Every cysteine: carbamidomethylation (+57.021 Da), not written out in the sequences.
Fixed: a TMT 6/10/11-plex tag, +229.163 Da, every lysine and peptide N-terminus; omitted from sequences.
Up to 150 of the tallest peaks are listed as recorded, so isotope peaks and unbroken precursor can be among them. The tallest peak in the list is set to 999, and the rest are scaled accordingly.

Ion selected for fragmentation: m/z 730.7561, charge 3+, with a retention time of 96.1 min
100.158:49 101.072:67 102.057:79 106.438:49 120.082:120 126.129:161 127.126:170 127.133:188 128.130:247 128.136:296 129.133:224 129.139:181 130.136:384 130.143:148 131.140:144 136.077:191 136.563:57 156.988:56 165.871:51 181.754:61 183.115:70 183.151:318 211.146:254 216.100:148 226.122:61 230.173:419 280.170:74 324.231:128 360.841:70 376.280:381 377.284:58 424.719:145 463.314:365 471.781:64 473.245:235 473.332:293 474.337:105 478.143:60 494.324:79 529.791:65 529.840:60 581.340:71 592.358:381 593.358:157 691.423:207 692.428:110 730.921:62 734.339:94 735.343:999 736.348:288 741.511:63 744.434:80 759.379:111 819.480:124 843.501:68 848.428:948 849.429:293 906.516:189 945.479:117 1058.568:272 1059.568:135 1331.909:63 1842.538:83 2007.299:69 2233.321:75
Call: SDTSDIPLLLSQVESK (0.99)
Modified residues: only the fixed ones; Formula: C90[13C]8H166N20[15N]2O33; Calculated monoisotopic mass: 2189.2197 Da; Source protein: Protein FAM98B (Fam98b, Q80VD1); Position in protein: 162-177; Order not shown by the fragments: S1-D5
Assignments:
m/z 376.280: y1
m/z 463.314: y2
m/z 592.358: y3
m/z 691.423: y4
m/z 819.480: y5
m/z 906.516: y6
m/z 735.343: b5
m/z 848.428: b6
m/z 945.479: b7
m/z 1058.568: b8
m/z 183.151: IP-CO internal
m/z 211.146: IP internal
m/z 216.100: SQ internal
m/z 324.231: IPL internal
m/z 101.072: Imm-Q
m/z 102.057: Imm-E
m/z 230.173: tag ion
m/z 126.129: reporter ion
m/z 127.126: reporter ion
m/z 127.133: reporter ion
m/z 128.130: reporter ion
m/z 128.136: reporter ion
m/z 129.133: reporter ion
m/z 129.139: reporter ion
m/z 130.136: reporter ion
m/z 130.143: reporter ion
m/z 131.140: reporter ion
m/z 377.284: y1+i
m/z 593.358: y3+i
m/z 692.428: y4+i
m/z 736.348: b5+i
m/z 849.429: b6+i
m/z 1059.568: b8+i

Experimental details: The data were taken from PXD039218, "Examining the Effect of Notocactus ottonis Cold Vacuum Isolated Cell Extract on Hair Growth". Proteins were digested with trypsin. Note that the data were acquired on Q Exactive with HCD fragmentation.